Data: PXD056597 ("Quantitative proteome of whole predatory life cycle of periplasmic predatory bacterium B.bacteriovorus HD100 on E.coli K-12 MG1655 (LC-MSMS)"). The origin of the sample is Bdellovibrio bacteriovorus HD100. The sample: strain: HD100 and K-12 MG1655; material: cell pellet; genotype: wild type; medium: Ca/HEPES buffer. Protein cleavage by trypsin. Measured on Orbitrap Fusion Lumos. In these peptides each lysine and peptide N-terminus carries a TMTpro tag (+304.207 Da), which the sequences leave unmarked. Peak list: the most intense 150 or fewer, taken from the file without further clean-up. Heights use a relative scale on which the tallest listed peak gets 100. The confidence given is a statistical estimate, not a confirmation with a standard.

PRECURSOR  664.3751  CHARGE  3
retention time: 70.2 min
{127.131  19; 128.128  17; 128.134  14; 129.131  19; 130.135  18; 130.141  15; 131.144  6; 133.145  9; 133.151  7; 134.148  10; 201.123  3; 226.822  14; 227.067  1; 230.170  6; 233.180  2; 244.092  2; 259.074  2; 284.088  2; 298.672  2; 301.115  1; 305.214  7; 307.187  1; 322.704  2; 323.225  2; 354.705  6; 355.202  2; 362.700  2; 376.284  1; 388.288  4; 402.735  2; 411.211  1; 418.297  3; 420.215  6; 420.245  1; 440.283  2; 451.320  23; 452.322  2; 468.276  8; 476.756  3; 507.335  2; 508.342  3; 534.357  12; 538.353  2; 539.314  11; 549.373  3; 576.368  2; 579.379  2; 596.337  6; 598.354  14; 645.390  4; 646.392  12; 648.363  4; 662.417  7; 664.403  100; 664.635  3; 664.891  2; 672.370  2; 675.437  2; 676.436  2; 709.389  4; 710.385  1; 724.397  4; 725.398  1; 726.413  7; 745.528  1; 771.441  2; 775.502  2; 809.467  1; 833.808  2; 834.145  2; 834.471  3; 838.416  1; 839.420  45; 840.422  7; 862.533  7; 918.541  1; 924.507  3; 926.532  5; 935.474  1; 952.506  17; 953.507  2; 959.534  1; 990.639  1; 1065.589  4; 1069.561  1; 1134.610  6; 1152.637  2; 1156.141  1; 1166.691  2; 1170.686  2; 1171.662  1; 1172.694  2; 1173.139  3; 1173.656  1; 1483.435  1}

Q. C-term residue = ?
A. Lysine, K.

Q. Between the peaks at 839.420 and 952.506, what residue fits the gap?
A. The observed gap, 113.086, agrees with the residue mass of leucine or isoleucine (L/I), 113.084.

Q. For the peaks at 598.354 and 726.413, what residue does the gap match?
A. Measured gap 128.059 versus residue mass 128.059: a match to glutamine (Q).

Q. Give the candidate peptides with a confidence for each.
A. YAGQDLISLQM[+15.9949]K
Probability correct: 99%

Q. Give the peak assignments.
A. 451.320 [y1], 598.354 [y2], 726.413 [y3], 926.532 [y5], 468.276 [b1], 539.314 [b2], 596.337 [b3], 724.397 [b4], 839.420 [b5], 952.506 [b6], 1065.589 [b7], 534.357 [y2-CH4SO], 662.417 [y3-CH4SO], 709.389 [y3-NH3], 775.502 [y4-CH4SO], 862.533 [y5-CH4SO], 935.474 [b6-NH3], 1134.610 [b8-H2O], 440.283 [a1], 924.507 [a6], 201.123 [IS internal], 244.092 [QD internal], 301.115 [GQD internal], 305.214 [intact tag], 127.131 [reporter], 128.128 [reporter], 128.134 [reporter], 129.131 [reporter], 130.135 [reporter], 130.141 [reporter], 131.144 [reporter], 133.145 [reporter], 133.151 [reporter], 134.148 [reporter], 452.322 [y1 iso1], 710.385 [y3-NH3 iso1], 725.398 [b4 iso1], 840.422 [b5 iso1], 953.507 [b6 iso1]

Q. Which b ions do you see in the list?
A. b1, b2, b3, b4, b5, b6 and b7.

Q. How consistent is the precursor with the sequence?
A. m/z (calc) = 664.3758; error = -1.0 ppm.